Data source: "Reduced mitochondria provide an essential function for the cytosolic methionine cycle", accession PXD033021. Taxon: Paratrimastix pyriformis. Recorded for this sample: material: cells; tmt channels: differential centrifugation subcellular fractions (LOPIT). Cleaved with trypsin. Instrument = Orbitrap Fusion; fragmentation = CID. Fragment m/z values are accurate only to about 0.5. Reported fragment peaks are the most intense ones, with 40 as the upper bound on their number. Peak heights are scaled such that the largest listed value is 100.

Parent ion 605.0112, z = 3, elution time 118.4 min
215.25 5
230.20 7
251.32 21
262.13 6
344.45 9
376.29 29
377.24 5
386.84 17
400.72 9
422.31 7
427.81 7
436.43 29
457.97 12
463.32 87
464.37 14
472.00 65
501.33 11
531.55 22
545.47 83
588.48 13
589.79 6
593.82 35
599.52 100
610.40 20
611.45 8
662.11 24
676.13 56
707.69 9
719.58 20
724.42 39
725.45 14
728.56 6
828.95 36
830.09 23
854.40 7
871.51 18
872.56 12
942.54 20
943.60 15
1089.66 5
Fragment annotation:
y1: 376.29
y2: 463.32
y3: 610.40
y4: 724.42
b2: 501.33
b2++: 251.32
b3++: 344.45
b4++: 400.72
b7: 1089.66
b7++: 545.47
b9++: 676.13
b10++: 719.58
y5++ or b5++: 436.43
y6++ or b6++: 472.00
b8-H2O++ or b8-NH3++: 593.82
y5 or b5: 871.51
y6 or b6: 942.54
y1 isotope: 377.24
y2 isotope: 464.37
y3 isotope: 611.45
y4 isotope: 725.45
Peptide candidates:
* [TMT6plex]-RDWIAAFNFSK[TMT6plex] - confident
Modifications: a TMT 6/10/11-plex tag on the N-terminus and a TMT 6/10/11-plex tag on K11; Molecular formula: C80[13C]8H131N19[15N]2O20; Monoisotopic mass: 1812.0088 Da; Matched intensity: 64%; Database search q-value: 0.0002; Species: Paratrimastix pyriformis; Measured neutral mass: 1812.012 Da